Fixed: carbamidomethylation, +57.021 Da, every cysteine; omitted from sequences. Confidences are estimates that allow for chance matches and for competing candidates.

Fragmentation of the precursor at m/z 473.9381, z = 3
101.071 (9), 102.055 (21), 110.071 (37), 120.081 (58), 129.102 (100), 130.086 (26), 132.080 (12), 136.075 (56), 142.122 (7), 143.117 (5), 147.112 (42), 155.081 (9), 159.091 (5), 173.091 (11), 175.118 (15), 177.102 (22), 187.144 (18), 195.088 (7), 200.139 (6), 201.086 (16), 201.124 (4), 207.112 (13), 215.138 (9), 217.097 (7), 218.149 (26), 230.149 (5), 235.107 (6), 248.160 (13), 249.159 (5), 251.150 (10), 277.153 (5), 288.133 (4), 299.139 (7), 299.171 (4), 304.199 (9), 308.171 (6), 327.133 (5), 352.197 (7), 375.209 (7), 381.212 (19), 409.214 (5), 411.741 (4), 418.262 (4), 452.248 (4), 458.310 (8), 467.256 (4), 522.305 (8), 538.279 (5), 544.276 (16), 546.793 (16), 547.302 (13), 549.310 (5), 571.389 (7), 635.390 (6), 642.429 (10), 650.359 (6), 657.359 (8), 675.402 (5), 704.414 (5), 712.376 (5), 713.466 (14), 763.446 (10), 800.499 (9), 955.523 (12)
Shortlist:
1. LTLHGLQLYYAK | firm, 99%
Modified residues: none
Calculated mass: 1418.7922 Da
Error: +0.2 ppm
Explained intensity: 53%
Cleavages seen: 10 of 11
Source protein: RNA helicase (helicase_5, B7GEM2)
Residues: 259-270
Species: Phaeodactylum tricornutum
Observed mass: 1418.792 Da
Residues whose order the peaks leave open: L1-T2
Interpreted peaks:
101.071: imm Q
110.071: imm H
129.102: y1-H2O
130.086: y1-NH3
136.075: imm Y
147.112: y1
187.144: a2
200.139: y2-H2O
201.124: y2-NH3
215.138: b2
218.149: y2
299.171: int. GLQ
308.171: int. LHG
352.197: int. TLH
381.212: y3
522.305: b5
538.279: y9-NH3++
544.276: y4
546.793: y9++
635.390: b6
657.359: y5
763.446: b7
955.523: y8

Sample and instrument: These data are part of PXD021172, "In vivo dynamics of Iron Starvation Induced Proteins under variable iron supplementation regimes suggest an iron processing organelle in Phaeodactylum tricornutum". The sample under study is from Phaeodactylum tricornutum. Conditions of this sample: material: cells. The peptides come from proteins digested with trypsin. The instrument was Q Exactive Plus.